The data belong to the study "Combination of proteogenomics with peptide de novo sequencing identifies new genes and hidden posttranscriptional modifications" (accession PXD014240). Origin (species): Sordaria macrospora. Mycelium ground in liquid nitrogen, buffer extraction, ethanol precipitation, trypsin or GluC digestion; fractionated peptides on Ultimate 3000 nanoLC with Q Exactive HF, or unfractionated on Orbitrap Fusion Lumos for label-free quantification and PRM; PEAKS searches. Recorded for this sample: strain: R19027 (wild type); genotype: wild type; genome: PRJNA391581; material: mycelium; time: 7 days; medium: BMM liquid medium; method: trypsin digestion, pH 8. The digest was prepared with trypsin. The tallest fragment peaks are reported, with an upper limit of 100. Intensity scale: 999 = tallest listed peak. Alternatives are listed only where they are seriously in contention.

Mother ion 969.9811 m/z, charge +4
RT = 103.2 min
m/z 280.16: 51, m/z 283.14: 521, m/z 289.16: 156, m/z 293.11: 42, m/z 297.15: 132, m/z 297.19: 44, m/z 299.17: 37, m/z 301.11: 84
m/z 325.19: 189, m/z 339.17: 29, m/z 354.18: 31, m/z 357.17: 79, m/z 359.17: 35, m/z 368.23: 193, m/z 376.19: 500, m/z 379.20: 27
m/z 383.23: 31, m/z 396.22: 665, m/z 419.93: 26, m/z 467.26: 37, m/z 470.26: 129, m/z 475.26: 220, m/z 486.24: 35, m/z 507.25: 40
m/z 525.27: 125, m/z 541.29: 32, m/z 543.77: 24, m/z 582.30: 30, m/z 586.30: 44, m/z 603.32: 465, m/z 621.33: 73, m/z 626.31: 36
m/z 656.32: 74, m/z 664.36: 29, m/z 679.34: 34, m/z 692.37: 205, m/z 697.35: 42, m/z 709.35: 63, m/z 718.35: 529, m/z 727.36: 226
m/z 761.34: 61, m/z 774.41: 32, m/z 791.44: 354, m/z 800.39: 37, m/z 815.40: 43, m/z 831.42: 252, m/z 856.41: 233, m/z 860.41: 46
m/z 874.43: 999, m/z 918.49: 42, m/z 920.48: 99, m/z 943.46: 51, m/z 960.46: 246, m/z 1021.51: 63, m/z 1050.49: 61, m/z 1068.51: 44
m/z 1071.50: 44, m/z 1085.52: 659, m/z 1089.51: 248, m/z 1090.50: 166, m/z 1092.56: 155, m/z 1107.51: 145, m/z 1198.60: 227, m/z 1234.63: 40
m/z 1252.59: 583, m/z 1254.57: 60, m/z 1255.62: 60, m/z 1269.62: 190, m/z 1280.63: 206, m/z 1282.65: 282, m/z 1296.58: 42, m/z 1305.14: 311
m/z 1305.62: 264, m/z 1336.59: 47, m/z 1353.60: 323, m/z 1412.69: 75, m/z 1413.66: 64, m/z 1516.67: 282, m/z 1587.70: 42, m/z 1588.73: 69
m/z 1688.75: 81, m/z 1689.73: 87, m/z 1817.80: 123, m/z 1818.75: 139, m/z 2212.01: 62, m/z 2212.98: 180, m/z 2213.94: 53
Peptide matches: {"SPTAIADAFPNLAPGQLPQAVETAYTYEELDQVSNR": 0.99}
Mods: none
Chemical formula: C171H262N44O59
Error: +2.6 ppm
Intensity explained: 70%
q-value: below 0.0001
Species: Sordaria macrospora
Precursor neutral mass: 3875.895 Da
Order not fixed by the main ion series: S1-A4, P10-N11, P14-L17, P18-V21, N35-R36
Assignments: {"internal PGQ": 283.14, "y2": 289.16, "internal YE": 293.11, "internal PQA": 297.15, "internal NLA": 299.17, "internal PNL": 325.19, "b4-H2O": 339.17, "b4": 357.17, "y3-NH3": 359.17, "y3": 376.19, "internal PTAI": 383.23, "internal PNLA": 396.22, "internal QLPQ": 467.26, "b5": 470.26, "y4": 475.26, "internal PQAVE": 525.27, "b6": 541.29, "y5-NH3": 586.30, "y5": 603.32, "internal PGQLPQ": 621.33, "internal PQAVET": 626.31, "b7": 656.32, "b8-H2O": 709.35, "y6": 718.35, "b8": 727.36, "y7": 831.42, "b9-H2O": 856.41, "b9": 874.43, "y8-NH3": 943.46, "y8": 960.46, "b11-NH3": 1068.51, "y9-H2O": 1071.50, "b11": 1085.52, "y9": 1089.51, "b12": 1198.60, "y10": 1252.59, "b13": 1269.62, "y11-NH3": 1336.59, "y11": 1353.60, "y12": 1516.67, "y13": 1587.70, "y14": 1688.75, "y15": 1817.80, "y19": 2212.98}